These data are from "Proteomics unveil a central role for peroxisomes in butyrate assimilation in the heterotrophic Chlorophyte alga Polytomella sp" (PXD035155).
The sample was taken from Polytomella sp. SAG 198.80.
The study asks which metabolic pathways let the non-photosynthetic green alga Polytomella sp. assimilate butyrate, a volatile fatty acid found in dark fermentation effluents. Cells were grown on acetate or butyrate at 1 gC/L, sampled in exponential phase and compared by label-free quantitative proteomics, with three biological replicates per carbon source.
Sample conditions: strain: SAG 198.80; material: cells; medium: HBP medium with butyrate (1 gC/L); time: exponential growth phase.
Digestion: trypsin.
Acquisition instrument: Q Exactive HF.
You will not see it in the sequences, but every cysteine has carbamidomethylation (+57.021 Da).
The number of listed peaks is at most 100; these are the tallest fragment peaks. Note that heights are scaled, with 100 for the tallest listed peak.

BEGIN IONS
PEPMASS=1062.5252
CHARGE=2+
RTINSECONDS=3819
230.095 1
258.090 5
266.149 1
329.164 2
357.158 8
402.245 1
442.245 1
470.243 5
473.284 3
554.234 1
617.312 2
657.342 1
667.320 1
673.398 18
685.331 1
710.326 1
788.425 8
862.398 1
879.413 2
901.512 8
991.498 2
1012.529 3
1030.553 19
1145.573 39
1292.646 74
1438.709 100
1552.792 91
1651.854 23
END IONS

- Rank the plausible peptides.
  GSAPCVLFFDELDSIAVQR (near certain)

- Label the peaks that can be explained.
  * 402.245 = y3 +VQR
* 473.284 = y4 +A
* 673.398 = y6 +SI
* 788.425 = y7 +D
* 901.512 = y8 +L
* 1030.553 = y9 +E
* 1145.573 = y10 +D
* 1292.646 = y11 +F
* 1552.792 = y13 +LF
* 1651.854 = y14 +V
* 685.331 = b7
* 1012.529 = y9-H2O
* 554.234 = b6-H2O
* 667.320 = b7-H2O
* 657.342 = a7
* 230.095 = int PC-CO
* 258.090 = int PC
* 357.158 = int PCV
* 470.243 = int PCVL
* 617.312 = int PCVLF